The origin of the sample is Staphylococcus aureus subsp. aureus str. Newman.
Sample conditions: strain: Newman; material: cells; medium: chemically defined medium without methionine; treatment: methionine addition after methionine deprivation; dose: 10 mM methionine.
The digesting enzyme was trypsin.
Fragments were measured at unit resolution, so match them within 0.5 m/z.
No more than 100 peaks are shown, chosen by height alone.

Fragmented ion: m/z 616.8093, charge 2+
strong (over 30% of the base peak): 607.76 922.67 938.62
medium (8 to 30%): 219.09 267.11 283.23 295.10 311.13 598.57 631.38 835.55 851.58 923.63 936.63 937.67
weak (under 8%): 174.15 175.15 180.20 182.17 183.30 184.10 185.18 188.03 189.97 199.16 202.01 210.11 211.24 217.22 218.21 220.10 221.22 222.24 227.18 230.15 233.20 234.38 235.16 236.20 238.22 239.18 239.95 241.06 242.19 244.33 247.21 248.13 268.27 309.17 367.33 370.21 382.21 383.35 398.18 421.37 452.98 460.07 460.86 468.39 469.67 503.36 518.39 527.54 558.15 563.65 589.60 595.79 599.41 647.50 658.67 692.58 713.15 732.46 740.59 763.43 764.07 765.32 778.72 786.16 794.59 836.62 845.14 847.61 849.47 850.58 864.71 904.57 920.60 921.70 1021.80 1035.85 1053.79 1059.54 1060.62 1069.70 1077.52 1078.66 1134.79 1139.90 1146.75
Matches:
1. YM[+15.9949]SGFYTIVK[+8.0142]: confident, 99%
Bond coverage: 6 of 9; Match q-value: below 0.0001; Species: Staphylococcus aureus; Measured neutral mass: 1231.604 Da; Stretches of unproven order: G4-F5, T7-V9
Fragment annotation:
| m/z | ion |
|---|---|
| 283.23 | a2 |
| 311.13 | b2 |
| 398.18 | b3 |
| 468.39 | y4 |
| 607.76 | p-H2O++ |
| 631.38 | y5 |
| 765.32 | b6 |
| 835.55 | y7 |
| 836.62 | y7 M+1 |
| 904.57 | y8-H2O |
| 922.67 | y8 |
| 923.63 | y8 M+1 |
| 1060.62 | b9-H2O |
| 1069.70 | y9 |
| 1078.66 | b9 |